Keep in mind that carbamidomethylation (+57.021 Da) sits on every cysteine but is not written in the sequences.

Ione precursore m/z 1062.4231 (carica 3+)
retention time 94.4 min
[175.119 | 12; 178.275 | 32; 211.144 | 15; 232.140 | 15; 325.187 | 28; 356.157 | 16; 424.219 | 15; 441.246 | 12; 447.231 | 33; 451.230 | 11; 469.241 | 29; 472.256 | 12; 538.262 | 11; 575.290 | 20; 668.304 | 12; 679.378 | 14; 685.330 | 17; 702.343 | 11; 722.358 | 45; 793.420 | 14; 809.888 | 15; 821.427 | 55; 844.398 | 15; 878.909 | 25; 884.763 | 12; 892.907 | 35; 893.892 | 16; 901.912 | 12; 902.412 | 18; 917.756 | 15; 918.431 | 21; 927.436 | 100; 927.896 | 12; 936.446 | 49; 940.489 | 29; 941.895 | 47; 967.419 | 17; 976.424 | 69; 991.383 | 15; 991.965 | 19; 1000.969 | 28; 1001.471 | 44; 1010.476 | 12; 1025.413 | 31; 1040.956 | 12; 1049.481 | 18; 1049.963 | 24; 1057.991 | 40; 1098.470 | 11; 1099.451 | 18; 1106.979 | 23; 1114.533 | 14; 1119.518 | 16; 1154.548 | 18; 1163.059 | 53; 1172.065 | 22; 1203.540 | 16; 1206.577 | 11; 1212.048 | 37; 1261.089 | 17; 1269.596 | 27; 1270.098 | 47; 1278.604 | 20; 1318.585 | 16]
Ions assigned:
- 175.119: y1
- 232.140: y2
- 325.187: int(PLN)
- 447.231: y4
- 469.241: b6-H3PO4
- 472.256: int(PLNF)
- 575.290: y5
- 679.378: b8-H3PO4
- 702.343: y12-H3PO4++
- 722.358: y6
- 793.420: b9-H3PO4
- 809.888: y14-H3PO4++
- 821.427: y7
- 936.446: y8
- 940.489: b10-H3PO4
- 1025.413: y17-H3PO4++
- 1119.518: y10-H3PO4
Assignment: AAIGSS(+79.97)PLNFPS(+79.97)S(+79.97)SQRQNS(+79.97)DVFQSQGR
Conf.: tentative
Alternative assignments: AAIGS(+79.97)SPLNFPS(+79.97)S(+79.97)SQRQNS(+79.97)DVFQSQGR, doubtful
Protein match: DNA replication licensing factor MCM4 (MCM4, P30665)
Observed mass: 3184.247 Da

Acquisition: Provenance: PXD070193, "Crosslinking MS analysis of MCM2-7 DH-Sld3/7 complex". organism=Saccharomyces cerevisiae. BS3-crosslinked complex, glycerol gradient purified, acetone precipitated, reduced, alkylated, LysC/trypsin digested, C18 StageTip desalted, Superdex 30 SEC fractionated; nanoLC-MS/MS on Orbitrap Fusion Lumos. Conditions of this sample: run type: fraction series; material: purified MCM2-7 double hexamer-Sld3/Sld7 protein complex; treatment: BS3 crosslinking; dose: 5 mM BS3; extract: tryptic peptides, size exclusion enriched crosslinked peptides; fraction: SEC fraction 9. Enzyme used for proteolysis: trypsin. Analysis was carried out on Orbitrap Fusion Lumos.